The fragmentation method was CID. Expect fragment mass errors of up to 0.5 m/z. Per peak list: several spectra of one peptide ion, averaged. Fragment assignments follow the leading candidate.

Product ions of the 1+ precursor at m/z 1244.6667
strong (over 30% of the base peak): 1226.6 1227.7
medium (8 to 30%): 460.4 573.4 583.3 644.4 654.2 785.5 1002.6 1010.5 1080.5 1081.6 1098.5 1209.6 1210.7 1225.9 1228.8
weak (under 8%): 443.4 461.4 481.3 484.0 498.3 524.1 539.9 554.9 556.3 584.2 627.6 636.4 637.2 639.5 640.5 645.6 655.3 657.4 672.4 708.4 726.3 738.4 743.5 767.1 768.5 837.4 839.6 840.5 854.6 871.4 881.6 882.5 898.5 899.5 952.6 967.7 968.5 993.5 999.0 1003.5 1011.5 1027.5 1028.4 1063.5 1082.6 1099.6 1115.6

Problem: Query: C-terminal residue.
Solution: That is lysine (K).

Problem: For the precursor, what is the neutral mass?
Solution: That works out to 1243.659 Da: (m/z − 1.00728) × 1.

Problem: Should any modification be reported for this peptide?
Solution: No, there is none to report.

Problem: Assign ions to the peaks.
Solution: y4 460.4 | y9 1002.6 | b7 785.5 | b10 1098.5 | b5-H2O 583.3 | b10-H2O 1080.5 | y5 or a5 573.4 | y6 or a6 644.4 | precursor-H2O 1226.6 | precursor-NH3 1227.7 | y4 M+1 461.4 | b5-H2O M+1 584.2 | y9 M+1 1003.5 | b10 M+1 1099.6

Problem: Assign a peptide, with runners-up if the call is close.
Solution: EIMQVALNQAK
ID confidence: almost certain
Other candidates: none